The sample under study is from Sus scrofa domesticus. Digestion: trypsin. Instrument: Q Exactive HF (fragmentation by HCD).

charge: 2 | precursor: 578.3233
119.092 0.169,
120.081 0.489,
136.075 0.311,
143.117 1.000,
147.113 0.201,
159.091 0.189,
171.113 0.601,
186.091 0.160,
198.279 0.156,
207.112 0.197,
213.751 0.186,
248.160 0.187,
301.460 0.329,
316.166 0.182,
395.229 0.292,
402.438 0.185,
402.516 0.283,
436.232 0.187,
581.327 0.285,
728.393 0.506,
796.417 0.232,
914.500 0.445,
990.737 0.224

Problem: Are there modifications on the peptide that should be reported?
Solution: No.

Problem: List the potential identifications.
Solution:
1) GLASVFSVFTK [confident, 99%]

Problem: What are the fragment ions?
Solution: [(147.113, "y1"), (248.160, "y2"), (395.229, "y3"), (581.327, "y5"), (728.393, "y6"), (914.500, "y8"), (171.113, "b2"), (143.117, "a2"), (120.081, "imm. F")]

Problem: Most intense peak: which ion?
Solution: Identity of m/z 143.117: a2 - the first 2 residues (GL), charge 1+, minus CO.

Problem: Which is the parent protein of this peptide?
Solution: Tumor necrosis factor alpha-induced protein 2 (A0A4X1TTY6), residues 76 to 86; the same sequence is also encoded elsewhere (other genes: 10).